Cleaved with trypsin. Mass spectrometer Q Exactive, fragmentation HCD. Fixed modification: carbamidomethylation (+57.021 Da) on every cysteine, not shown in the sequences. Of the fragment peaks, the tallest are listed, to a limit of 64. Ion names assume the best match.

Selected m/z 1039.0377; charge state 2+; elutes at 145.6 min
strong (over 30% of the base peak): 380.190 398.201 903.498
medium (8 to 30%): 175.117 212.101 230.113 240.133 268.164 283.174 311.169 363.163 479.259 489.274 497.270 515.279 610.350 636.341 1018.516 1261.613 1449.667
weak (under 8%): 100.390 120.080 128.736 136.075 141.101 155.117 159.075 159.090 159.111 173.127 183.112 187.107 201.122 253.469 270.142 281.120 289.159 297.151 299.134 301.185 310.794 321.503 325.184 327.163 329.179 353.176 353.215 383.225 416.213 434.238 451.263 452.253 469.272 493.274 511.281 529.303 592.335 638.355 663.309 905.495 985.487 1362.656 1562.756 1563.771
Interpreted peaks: 175.117 -> y1 +R; 289.159 -> y2 +N; 489.274 -> y4 +SL; 636.341 -> y5 +F; 903.498 -> y8 +PGL; 1018.516 -> y9 +D; 1261.613 -> y11 +GW; 230.113 -> b3 +AGT; 329.179 -> b4 +V; 416.213 -> b5 +S; 515.279 -> b6 +V; 212.101 -> b3-H2O; 311.169 -> b4-H2O; 398.201 -> b5-H2O; 497.270 -> b6-H2O; 610.350 -> b7-H2O; 301.185 -> a4; 159.075 -> internal-GT; 159.111 -> internal-VS-CO; 173.127 -> internal-TV-CO; 183.112 -> internal-TV-H2O; 187.107 -> internal-VS; 201.122 -> internal-TV; 268.164 -> internal-PGL; 120.080 -> imm. F; 159.090 -> imm. W
Suggested sequence: AGTVSVISTGWDPGLFSLNR
Confidence in the match: near certain, 99%
Elemental formula: C93H145N25O29; Error: -1.5 ppm; Matched intensity: 55%; Precursor neutral mass: 2076.061 Da; Order taken from the database: A1-T3, I7-T9, G10-W11, P13-L15, S17-L18